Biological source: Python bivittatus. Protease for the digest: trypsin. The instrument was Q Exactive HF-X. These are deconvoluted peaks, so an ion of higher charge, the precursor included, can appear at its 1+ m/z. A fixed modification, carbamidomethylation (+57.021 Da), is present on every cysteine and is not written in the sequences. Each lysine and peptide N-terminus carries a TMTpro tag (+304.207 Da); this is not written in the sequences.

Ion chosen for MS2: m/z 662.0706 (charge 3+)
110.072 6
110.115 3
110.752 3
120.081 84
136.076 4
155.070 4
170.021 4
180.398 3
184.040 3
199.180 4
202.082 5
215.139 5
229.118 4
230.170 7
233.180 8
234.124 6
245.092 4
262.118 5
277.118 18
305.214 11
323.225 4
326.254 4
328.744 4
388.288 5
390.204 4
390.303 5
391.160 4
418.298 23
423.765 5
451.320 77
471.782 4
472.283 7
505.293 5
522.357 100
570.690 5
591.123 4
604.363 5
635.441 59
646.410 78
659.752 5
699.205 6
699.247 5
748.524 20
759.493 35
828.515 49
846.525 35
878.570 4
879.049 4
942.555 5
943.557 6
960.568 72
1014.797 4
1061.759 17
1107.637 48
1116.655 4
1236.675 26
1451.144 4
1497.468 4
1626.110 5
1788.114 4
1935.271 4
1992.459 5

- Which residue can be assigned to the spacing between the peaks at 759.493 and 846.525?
  For a gap of 87.032, the match is serine (S), with residue mass 87.032.

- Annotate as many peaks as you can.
  * 451.320 = y1 +K
* 522.357 = y2 +A
* 635.441 = y3 +L
* 748.524 = y4 +I
* 418.298 = b1 +I
* 646.410 = b3 +LD
* 759.493 = b4 +L
* 846.525 = b5 +S
* 960.568 = b6 +N
* 1107.637 = b7 +F
* 1236.675 = b8 +E
* 828.515 = b5-H2O
* 942.555 = b6-H2O
* 390.303 = a1
* 202.082 = int SN
* 229.118 = int LD
* 234.124 = int NF-CO
* 262.118 = int NF
* 277.118 = int FE
* 390.204 = int FEI
* 391.160 = int NFE
* 120.081 = immonium F
* 305.214 = cleaved tag
* 943.557 = b6-H2O iso1

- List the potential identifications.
  ILDLSNFEILAK [99%]

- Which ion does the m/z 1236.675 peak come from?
  At m/z 1236.675 the ion is b8, which denotes the first 8 residues (ILDLSNFE), charge 1+.